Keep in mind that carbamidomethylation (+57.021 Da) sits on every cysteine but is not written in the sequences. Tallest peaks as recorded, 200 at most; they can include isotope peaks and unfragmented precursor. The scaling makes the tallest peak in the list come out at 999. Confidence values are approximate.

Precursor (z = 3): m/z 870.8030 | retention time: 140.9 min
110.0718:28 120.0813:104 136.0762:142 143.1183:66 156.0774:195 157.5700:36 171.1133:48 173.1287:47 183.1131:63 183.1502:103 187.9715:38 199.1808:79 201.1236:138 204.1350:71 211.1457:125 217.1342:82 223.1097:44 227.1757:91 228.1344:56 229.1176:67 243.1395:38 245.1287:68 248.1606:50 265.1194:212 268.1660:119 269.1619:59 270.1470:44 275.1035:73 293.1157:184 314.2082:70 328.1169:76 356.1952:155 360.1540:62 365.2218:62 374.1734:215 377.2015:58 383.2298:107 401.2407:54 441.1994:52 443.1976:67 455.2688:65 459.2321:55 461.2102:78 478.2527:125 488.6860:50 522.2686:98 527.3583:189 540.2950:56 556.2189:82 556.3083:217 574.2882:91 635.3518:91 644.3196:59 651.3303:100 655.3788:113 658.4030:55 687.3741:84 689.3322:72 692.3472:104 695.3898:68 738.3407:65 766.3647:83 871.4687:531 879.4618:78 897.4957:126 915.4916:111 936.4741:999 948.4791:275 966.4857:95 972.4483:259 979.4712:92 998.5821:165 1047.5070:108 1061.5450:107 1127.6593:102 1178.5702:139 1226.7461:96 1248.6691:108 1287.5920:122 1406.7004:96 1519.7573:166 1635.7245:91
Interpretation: AVPLPDDIDLSIISYTELVTVSLH
Confidence: 90%
Chemical formula: C119H192N26O39
Monoisotopic mass: 2609.3840 Da
Mass error: +1.2 ppm
Explained intensity: 29%
Measured neutral mass: 2609.387 Da
Specificity: one end was not made by the enzyme
Residues the ladder does not order: A1-V2, L4-D9, L10-I13, S14-T16, E17-L18
Ion assignments: 110.0718 = imm(H) | 136.0762 = imm(Y) | 143.1183 = a2 | 156.0774 = y1 | 171.1133 = b2 | 228.1344 = y4^2 | 268.1660 = b3 | 269.1619 = y2 | 314.2082 = internal-LSI | 328.1169 = internal-PDD | 356.1952 = y3 | 401.2407 = internal-SIIS | 441.1994 = internal-LPDD | 455.2688 = y4 | 556.3083 = y5 | 655.3788 = y6 | 897.4957 = y8 | 936.4741 = b9 | 1248.6691 = y11

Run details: Sample source (organism): Staphylococcus aureus. Digestion enzyme: trypsin. Instrument of acquisition: Orbitrap Fusion Lumos.